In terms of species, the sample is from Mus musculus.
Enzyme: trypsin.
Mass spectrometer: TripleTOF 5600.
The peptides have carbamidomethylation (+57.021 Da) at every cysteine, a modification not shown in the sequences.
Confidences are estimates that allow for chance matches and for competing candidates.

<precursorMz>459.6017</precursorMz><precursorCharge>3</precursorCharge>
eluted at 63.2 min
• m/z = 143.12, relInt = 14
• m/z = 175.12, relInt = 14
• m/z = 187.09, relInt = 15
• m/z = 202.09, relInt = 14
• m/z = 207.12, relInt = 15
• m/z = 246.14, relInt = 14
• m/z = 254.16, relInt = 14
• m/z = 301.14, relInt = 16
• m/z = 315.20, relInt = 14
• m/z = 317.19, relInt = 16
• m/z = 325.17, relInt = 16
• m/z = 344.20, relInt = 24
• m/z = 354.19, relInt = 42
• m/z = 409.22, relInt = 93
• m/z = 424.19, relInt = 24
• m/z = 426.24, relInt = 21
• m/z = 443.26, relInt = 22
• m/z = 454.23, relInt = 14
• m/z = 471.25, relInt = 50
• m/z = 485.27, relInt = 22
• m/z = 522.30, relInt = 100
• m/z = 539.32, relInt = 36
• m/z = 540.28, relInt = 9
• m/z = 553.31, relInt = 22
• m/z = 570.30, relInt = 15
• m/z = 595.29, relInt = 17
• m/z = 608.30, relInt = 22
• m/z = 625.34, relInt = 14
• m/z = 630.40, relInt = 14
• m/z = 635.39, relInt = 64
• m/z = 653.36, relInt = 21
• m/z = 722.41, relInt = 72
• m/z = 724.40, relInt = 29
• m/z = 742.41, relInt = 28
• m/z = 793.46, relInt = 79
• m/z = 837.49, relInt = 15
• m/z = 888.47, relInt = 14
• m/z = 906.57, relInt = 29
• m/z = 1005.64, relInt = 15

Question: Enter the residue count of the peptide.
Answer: 13 residues in total.

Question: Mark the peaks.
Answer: y1 +R at 175.12, y3 +YA at 409.22, y4 +I at 522.30, y5 +L at 635.39, y6 +S at 722.41, y7 +A at 793.46, b5 at 471.25, b8 +IAS at 742.41, b5-NH3 at 454.23, b8-H2O at 724.40, b9-H2O at 837.49, a2 at 143.12, a5 at 443.26

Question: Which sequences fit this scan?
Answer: AVSNVIASLIYAR (99%)

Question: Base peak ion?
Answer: The ion observed at m/z 522.30 is y4. It represents the last 4 residues (IYAR), charge 1+.

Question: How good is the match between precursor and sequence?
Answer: Theory gives m/z 459.6014; the error is then +0.7 ppm.